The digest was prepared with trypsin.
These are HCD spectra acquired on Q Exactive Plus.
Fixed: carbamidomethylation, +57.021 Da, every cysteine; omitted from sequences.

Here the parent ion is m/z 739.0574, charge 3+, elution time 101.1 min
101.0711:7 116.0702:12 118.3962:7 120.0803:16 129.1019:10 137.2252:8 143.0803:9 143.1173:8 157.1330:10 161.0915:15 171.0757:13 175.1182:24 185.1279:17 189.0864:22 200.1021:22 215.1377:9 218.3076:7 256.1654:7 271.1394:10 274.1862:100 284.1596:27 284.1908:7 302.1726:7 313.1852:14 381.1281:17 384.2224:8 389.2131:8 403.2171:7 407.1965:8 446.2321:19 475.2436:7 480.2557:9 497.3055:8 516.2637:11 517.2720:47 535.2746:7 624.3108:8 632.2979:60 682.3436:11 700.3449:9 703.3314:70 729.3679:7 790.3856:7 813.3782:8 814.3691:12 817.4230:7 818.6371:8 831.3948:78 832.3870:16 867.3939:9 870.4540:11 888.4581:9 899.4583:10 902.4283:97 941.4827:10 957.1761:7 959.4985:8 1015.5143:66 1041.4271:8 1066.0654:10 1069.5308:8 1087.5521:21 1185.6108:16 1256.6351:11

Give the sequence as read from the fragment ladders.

The precursor is at m/z 739.0574, its charge is 3+, and its neutral mass is 2214.150 Da.

The y-ion series, read from the C-terminus, with a start of 19.018 (water plus a proton):
y1 175.1182: +156.1004 = R
y2 274.1862: +99.0680 = V
y3 389.2131: +115.0269 = D
y4 446.2321: +57.0190 = G
y5 517.2720: +71.0399 = A
y6 632.2979: +115.0259 = D
y7 703.3314: +71.0335 = A
y8 831.3948: +128.0634 = Q
y9 902.4283: +71.0335 = A
y10 1015.5143: +113.0860 = L/I
y12 1185.6108: +170.0965 = a gap consistent with A + V, or G + L/I
y13 1256.6351: +71.0243 = A
End of the y ladder to MH+: 958.52 = a gap of unknown composition

b ions in order from the N-terminus, measured from a proton (1.007):
b2 189.0864: +188.0791 = a gap consistent with G + M, or S + T
b3 302.1726: +113.0862 = L/I
b4 403.2171: +101.0445 = T
b? 817.4230: +414.2059 = a gap of unknown composition
b? 888.4581: +71.0351 = A
b? 959.4985: +71.0404 = A
b? 1087.5521: +128.0536 = a gap consistent with Q, or A + G

b 1087.5521 plus y 1185.6108 differs from the neutral mass plus two protons by 57.00 = G
b 1087.5521 plus y 1015.5143 differs from the neutral mass plus two protons by 113.10 = L/I

These singly charged ions give only part of the sequence: {188.0791}LT{414.2059}AAAGLLAQADAGDVR. I and L are not distinguished.

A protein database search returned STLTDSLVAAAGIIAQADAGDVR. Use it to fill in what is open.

188.0791 Da is ST, whose residues add up to 188.080.
414.2059 Da is DSLV, whose residues add up to 414.211.
The peptide's calculated mass is 2214.149 Da.

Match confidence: 0.99
Assignments: imm(Q) 101.0711; internal-AA 143.0803; internal-IA-CO 157.1330; a2 161.0915; b2-H2O 171.0757; y1 175.1182; internal-IA 185.1279; b2 189.0864; internal-AQ 200.1021; internal-TL 215.1377; internal-AQA 271.1394; y2 274.1862; b3-H2O 284.1596; b3 302.1726; internal-IAQ 313.1852; internal-IAQA 384.2224; y3 389.2131; b4 403.2171; y8-H2O(2+) 407.1965; y4 446.2321; y5 517.2720; y6 632.2979; b7-H2O 700.3449; y7 703.3314; y8-H2O 813.3782; y8-NH3 814.3691; b8 817.4230; y8 831.3948; b9-H2O 870.4540; b9 888.4581; y9 902.4283; b10-H2O 941.4827; b10 959.4985; y10 1015.5143; b12 1087.5521; y12 1185.6108; y13 1256.6351